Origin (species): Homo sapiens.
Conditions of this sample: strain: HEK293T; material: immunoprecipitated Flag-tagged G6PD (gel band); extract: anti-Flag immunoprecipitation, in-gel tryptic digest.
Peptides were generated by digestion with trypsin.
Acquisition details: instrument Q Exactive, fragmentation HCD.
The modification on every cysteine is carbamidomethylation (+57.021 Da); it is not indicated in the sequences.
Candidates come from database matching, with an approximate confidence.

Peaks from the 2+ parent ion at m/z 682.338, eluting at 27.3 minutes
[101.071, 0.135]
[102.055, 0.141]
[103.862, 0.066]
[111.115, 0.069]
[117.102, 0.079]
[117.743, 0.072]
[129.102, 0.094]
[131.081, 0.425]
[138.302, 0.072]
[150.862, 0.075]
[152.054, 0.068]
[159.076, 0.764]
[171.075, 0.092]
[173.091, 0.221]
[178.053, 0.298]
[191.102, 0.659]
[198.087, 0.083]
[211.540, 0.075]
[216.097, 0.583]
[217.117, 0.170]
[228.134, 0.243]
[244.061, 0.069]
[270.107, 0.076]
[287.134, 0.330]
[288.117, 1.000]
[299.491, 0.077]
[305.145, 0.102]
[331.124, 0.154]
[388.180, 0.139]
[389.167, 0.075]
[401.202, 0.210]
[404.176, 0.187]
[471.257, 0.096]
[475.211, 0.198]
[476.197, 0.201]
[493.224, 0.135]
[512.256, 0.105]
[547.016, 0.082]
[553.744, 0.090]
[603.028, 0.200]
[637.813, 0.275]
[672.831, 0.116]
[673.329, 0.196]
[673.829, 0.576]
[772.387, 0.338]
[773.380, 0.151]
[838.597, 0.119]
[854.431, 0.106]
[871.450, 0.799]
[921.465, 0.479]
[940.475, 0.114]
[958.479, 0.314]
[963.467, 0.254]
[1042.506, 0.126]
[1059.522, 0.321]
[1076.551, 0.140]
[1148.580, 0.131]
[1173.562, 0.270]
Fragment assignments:
y2 191.102
y3 305.145
y5 493.224
y9 963.467
y10 1076.551
b2 159.076
b3 288.117
b4 401.202
b7 772.387
b8 871.450
b9 958.479
b10 1059.522
b11 1173.562
b12++ 637.813
y2-H2O 173.091
y3-H2O 287.134
y4-H2O 388.180
y4-NH3 389.167
y5-H2O 475.211
y5-NH3 476.197
b3-H2O 270.107
b8-NH3 854.431
b9-H2O 940.475
b10-NH3 1042.506
a2 131.081
precursor-H2O++ 673.329
precursor-NH3++ 673.829
int. TN-H2O 198.087
int. TN 216.097
int. LN 228.134
int. STNT 404.176
int. NKEV 471.257
immonium E 102.055
Sequence: SAELNKEVSTNTA
Conf.: 99%
Modifications: none | Intensity explained: 76% | Source protein: Keratin, type I cytoskeletal 13 (KRT13, P13646) | Protein positions: 300-312 | Neutral mass: 1362.661 Da | Termini: one end was not made by the enzyme